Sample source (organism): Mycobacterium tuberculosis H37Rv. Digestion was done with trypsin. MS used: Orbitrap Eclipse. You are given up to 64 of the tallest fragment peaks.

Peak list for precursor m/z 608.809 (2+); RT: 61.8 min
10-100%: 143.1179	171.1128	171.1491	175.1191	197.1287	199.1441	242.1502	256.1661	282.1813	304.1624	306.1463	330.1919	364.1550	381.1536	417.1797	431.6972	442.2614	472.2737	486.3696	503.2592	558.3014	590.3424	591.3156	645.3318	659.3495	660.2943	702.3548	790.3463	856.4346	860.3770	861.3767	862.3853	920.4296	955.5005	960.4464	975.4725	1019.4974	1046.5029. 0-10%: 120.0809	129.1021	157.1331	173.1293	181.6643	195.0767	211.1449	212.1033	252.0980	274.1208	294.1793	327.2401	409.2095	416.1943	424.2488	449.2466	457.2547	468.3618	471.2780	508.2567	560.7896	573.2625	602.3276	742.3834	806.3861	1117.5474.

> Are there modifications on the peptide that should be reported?
Yes, as follows: carbamidomethylation on C5.

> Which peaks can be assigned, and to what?
143.1179 -> a(2) | 171.1128 -> b(2) | 175.1191 -> y(1) | 242.1502 -> b(3) | 256.1661 -> int(AAL) | 416.1943 -> int(AALC[Carbamidomethyl]) | 431.6972 -> y(8)++ | 558.3014 -> y(5) | 645.3318 -> y(6) | 702.3548 -> y(7) | 862.3853 -> y(8) | 975.4725 -> y(9) | 1046.5029 -> y(10) | 1117.5474 -> y(11)

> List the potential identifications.
VAALC[Carbamidomethyl]GSPSQAR, probability 99%
Apparently also in the isolation window: VVVNM[Oxidation]GVGEAAR (2+, m/z 609.32): 199.1441 -> b(2) | 503.2592 -> y(5) | 602.3276 -> y(6) | 659.3495 -> y(7) | 806.3861 -> y(8) | 920.4296 -> y(9) | 1019.4974 -> y(10)